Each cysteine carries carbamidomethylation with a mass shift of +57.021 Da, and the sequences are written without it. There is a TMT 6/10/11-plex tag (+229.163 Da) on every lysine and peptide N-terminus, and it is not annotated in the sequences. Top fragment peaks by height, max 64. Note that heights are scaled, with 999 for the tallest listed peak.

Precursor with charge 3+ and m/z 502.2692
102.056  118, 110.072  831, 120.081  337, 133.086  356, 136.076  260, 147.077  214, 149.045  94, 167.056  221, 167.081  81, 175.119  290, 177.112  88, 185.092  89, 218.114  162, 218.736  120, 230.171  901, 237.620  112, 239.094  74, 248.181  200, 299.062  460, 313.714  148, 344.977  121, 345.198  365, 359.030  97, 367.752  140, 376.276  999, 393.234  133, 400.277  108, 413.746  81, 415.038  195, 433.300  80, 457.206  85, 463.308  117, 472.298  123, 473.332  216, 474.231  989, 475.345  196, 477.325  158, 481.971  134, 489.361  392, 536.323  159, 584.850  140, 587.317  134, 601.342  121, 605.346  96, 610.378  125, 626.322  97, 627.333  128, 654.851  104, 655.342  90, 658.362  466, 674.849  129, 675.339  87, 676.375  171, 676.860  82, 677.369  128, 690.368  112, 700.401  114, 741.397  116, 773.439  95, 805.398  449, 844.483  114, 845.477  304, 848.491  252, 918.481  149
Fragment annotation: y1+ +R 175.119 | y4+ +PSD 474.231 | y4++ 237.620 | y5+ +L 587.317 | y6+ +L 700.401 | b2+ +EL 472.298 | b3+ +E 601.342 | b4+ +G 658.362 | b5+ +M[Oxidation] 805.398 | b6+ +L 918.481 | y4-NH3+ 457.206 | b5-CH4SO+ 741.397 | E immonium 102.056 | cleaved tag 230.171
Call: ELEGM[Oxidation]LLPSDR, probability 0.99
Share of listed intensity explained: 30%
Bonds covered: 7 of 10
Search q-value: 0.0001
Measured neutral mass: 1503.786 Da

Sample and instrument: Taxon: Rattus norvegicus. Sample conditions: material: adenohypophysis; multiplexed conditions: negative control and GnRH (gonadorelin) treated. Peptides were generated by digestion with trypsin. These are HCD spectra acquired on Q Exactive HF.